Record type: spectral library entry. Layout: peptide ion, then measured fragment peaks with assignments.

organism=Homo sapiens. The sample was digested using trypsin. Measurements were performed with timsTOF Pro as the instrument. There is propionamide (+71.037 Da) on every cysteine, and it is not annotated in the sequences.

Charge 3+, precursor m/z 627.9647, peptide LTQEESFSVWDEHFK
279.135(34);
294.179(10) = y2;
431.200(6) = y6^2;
431.243(14) = y3;
456.179(6);
457.158(11);
457.173(8);
471.201(7);
481.241(5);
488.203(12) = TQEE internal;
512.231(6);
532.237(6);
538.224(6);
540.193(8);
542.275(8) = y4-18;
547.240(12);
554.282(10);
560.282(21) = y4;
561.258(6);
570.770(6);
576.237(9);
584.259(5) = b5-17;
586.217(6);
592.289(6);
601.286(10) = b5;
603.242(9);
604.224(7);
641.805(9);
670.307(14) = b6-18;
673.256(8);
675.306(36) = y5;
687.282(16);
692.267(9);
715.284(9);
746.343(7);
752.815(7);
776.320(6);
788.363(13);
814.362(6);
817.375(9) = b7-18;
818.376(14);
834.366(6) = y13^2;
843.384(6) = y6-18;
845.359(55);
857.910(6);
861.347(8);
861.389(100) = y6;
866.369(5);
900.396(14);
904.406(14) = b8-18;
914.409(11);
949.411(12);
959.389(13);
960.458(43) = y7;
976.403(31);
1047.496(13) = y8;
1048.496(30);
1165.548(12);
1194.552(8) = y9;
1282.592(6);
1283.597(21);
1521.662(9) = y12-18;
1539.683(12) = y12;
1649.714(37) = y13-18
Conf.: very strong, 99%

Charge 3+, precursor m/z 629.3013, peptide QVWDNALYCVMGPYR
374.225(12);
412.184(13);
432.245(14);
440.213(10);
458.230(11);
492.256(39) = y4;
494.929(10);
501.184(12);
512.321(13);
515.271(10);
523.935(42);
528.211(11);
529.591(10);
530.252(14);
532.321(10);
533.265(16);
545.331(41);
567.635(10);
573.319(14);
584.246(14);
584.643(11);
588.997(10);
590.643(21);
619.347(10);
623.297(40) = y5;
624.299(45);
626.223(10);
637.849(14);
643.274(15);
644.394(37);
650.352(10);
653.273(10);
667.356(19);
686.322(14) = a6;
696.310(10) = b6-18;
697.293(21) = b6-17;
714.320(38) = b6;
722.363(47) = y6;
723.299(12);
742.388(16);
767.393(13);
772.399(12);
781.450(36);
785.909(20);
808.904(21);
819.475(19);
827.403(24) = b7;
896.409(34) = y7;
899.442(14);
944.516(31);
1059.478(24) = y8;
1061.327(10);
1144.633(18);
1330.704(35);
1357.698(12);
1417.732(95);
1518.781(49);
1522.786(16);
1570.794(58);
1587.802(100);
1623.767(11);
1658.861(19);
1685.778(37);
1787.926(77)
Conf.: very strong, 99%

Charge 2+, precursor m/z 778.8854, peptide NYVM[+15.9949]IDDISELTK
250.119(25) = a2;
260.143(15);
277.157(20);
360.194(22) = VM[+15.9949]I internal;
361.244(21) = y3;
371.177(15);
377.185(27) = b3;
378.202(18);
389.190(23);
390.189(17);
430.243(15);
444.280(34);
484.261(21);
502.269(15);
507.195(13) = b4-17;
521.259(17);
524.216(39) = b4;
558.324(19);
609.773(21);
632.340(21);
633.356(16);
634.343(57);
637.281(16);
641.322(14);
642.320(34);
653.282(16);
682.301(16);
690.407(20) = y6;
733.410(26);
734.415(33);
744.426(14);
745.431(15);
746.889(14);
770.925(18);
795.418(20);
804.442(79);
815.463(27);
858.396(24);
904.514(28);
915.534(36);
920.462(62) = y8;
923.519(20);
942.426(36);
944.504(27);
971.487(39);
974.542(23);
1013.596(17);
1031.576(34);
1033.548(86) = y9;
1057.587(43);
1116.579(14) = y10-64;
1118.594(45);
1170.676(29);
1180.574(77) = y10;
1183.545(15);
1271.731(39);
1272.606(26);
1279.648(65) = y11;
1336.591(14);
1432.613(32);
1455.770(31);
1515.672(14);
1554.859(100);
1556.766(44) = parent
Conf.: very strong, 99%

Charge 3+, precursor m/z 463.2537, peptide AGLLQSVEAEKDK
240.133(19);
242.155(28);
320.695(9);
322.183(12);
323.172(8);
346.580(10);
351.178(8) = y6-18^2;
355.231(21) = b4;
357.172(10);
362.155(8);
375.057(10);
378.216(18);
390.231(9) = y3;
409.102(8);
420.181(10);
432.245(10);
433.213(8);
444.212(24) = QSVE internal;
448.241(8);
453.182(11);
483.262(8);
501.276(22);
505.873(8);
508.747(37) = y9-17^2;
514.286(10);
519.278(17) = y4;
532.285(14);
535.287(12);
545.307(10);
555.240(8);
562.755(9);
570.334(41);
573.252(27);
574.300(11);
574.806(11);
590.312(64) = y5;
633.355(8);
634.290(15);
645.310(12);
657.367(35);
659.365(9);
673.350(8);
696.338(14);
701.353(37) = y6-18;
703.338(9);
719.356(77) = y6;
719.381(10);
754.414(23);
759.363(21);
772.380(15);
811.438(27);
818.424(44) = y7;
829.392(25);
866.412(10);
870.397(12);
905.458(100) = y8;
925.500(12);
958.427(19);
997.503(14);
1015.504(10) = y9-18;
1015.509(69);
1016.492(16) = y9-17;
1033.509(30) = y9;
1110.562(20)
Conf.: very strong, 99%